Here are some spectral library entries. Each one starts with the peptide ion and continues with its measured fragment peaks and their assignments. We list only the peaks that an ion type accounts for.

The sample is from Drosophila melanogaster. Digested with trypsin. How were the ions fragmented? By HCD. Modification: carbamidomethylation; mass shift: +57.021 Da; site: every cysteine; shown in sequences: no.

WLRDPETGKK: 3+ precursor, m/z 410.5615
102.056	6	imm. E
129.103	100	y1-H2O
130.087	35	y1-NH3
147.113	46	y1
159.092	45	imm. W
272.176	7	a2
275.208	5	y2
277.641	22	b4-NH3++
287.173	6	int TGK
330.191	8	y6++
332.231	9	y3
385.221	15	int LRD
433.279	30	y4
465.755	5	y8++
522.298	26	y9++
544.311	5	y5-H2O
554.273	21	b4-NH3
562.323	5	y5
571.301	23	b4
659.374	15	y6
780.372	4	b6-NH3
797.400	4	b6
Posterior probability: 0.99

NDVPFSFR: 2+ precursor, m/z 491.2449
120.081	32	imm. F
158.093	5	y1-NH3
175.120	22	y1
202.083	13	a2
230.078	44	b2
312.120	5	b3-NH3
327.175	6	y5++
329.147	19	b3
556.290	9	y4
636.321	6	y5-NH3
653.344	100	y5
752.409	12	y6
Posterior probability: 0.95

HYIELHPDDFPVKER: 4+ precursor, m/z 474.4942
110.072	100	imm. H
120.081	42	imm. F
136.076	14	imm. Y
175.120	45	y1
213.088	5	int PD
251.151	6	int LH
273.136	16	a2
301.131	23	b2
304.163	11	y2
314.694	14	y5++
328.115	22	int PDD
380.194	5	int ELH
388.228	7	y6++
396.204	5	b3-H2O
414.215	5	b3
432.258	43	y3
493.278	4	int IELH
531.327	21	y4
543.258	17	b4
551.784	13	y9++
560.759	24	b9++
628.384	32	y5
634.293	13	b10++
656.343	21	b5
765.407	5	a6
775.450	9	y6
793.404	8	b6
890.475	7	y7
1005.502	7	y8
1102.556	8	y9
Posterior probability: 0.99

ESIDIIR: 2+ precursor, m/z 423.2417
102.056	5	a1
158.093	2	y1-NH3
173.129	12	int SI-CO
175.120	31	y1
183.114	2	int SI-H2O
189.088	7	a2
199.072	10	b2-H2O
199.182	2	int II-CO
201.124	9	int SI
217.083	4	b2
227.176	2	int II
229.119	10	int ID
271.177	8	y2-NH3
288.204	38	y2
312.157	7	b3-H2O
342.203	2	int IDI
384.262	2	y3-NH3
401.289	41	y3
427.184	11	b4-H2O
498.305	4	y4-H2O
499.288	3	y4-NH3
516.316	100	y4
629.401	23	y5
716.433	9	y6
Posterior probability: 0.99